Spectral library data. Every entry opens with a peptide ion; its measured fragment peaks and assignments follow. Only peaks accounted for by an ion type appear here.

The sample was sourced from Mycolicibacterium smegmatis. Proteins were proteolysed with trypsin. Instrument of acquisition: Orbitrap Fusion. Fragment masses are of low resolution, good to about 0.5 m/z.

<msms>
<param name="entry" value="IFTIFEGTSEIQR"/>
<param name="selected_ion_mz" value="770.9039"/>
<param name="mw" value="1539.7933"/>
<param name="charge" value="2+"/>
<mass>120.23 175.12 233.19 261.11 344.16 362.20 416.25 457.31 604.34 632.27 733.39 790.39 791.42 919.50 920.43 1066.59 1067.52 1179.66 1280.72</mass>
<I>11 21 48 42 62 33 14 10 9 16 12 73 12 52 10 100 24 24 26</I>
<ion>"F immonium" "y_1" "a_2" "b_2" "b_3-H2O" "b_3" "y_3" "b_4-H2O" "b_5-H2O" "y_5" "y_6" "y_7" "y_7 iso1" "y_8" "y_8 iso1" "y_9" "y_9 iso1" "y_10" "y_11"</ion>
</msms>
Estimated probability: 99%

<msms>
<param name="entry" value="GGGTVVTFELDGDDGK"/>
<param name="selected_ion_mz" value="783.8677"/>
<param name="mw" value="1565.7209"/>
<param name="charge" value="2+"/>
<mass>129.16 204.17 245.18 255.11 273.10 319.14 344.14 354.19 372.23 453.15 491.17 492.21 606.21 719.35 848.50 995.48 1096.49 1097.47 1195.59 1196.59 1294.66</mass>
<I>17 18 14 80 35 35 26 83 22 29 67 15 44 46 45 51 100 33 56 16 15</I>
<ion>"y_1-H2O" "y_2" "a_4" "b_4-H2O" "b_4" "y_3" "a_5" "b_5-H2O" "b_5" "b_6-H2O" "y_5" "y_5 iso1" "y_6" "y_7 or b_8" "y_8 or b_9" "y_9" "y_10" "y_10 iso1" "y_11" "y_11 iso1" "y_12"</ion>
</msms>
Estimated probability: 99%

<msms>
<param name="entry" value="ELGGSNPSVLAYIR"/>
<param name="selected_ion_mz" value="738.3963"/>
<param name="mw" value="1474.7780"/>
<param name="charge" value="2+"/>
<mass>136.10 175.16 215.15 225.12 271.17 282.19 288.15 339.26 451.36 459.91 522.38 635.47 734.48 821.53 900.58 901.56 902.56 918.58 919.56 1032.61 1233.71 1234.69</mass>
<I>37 37 53 26 14 18 18 15 16 18 21 29 18 21 29 36 16 100 63 16 27 23</I>
<ion>"Y immonium" "y_1" "a_2" "b_2-H2O" "y_2-NH3" "b_3-H2O" "y_2" "b_4-H2O" "y_3" "y_8++" "y_4" "y_5" "y_6" "y_7" "y_8-H2O" "y_8-NH3" "y_8-NH3 iso1" "y_8" "y_8 iso1" "y_9" "y_12" "y_12 iso1"</ion>
</msms>
Estimated probability: 99%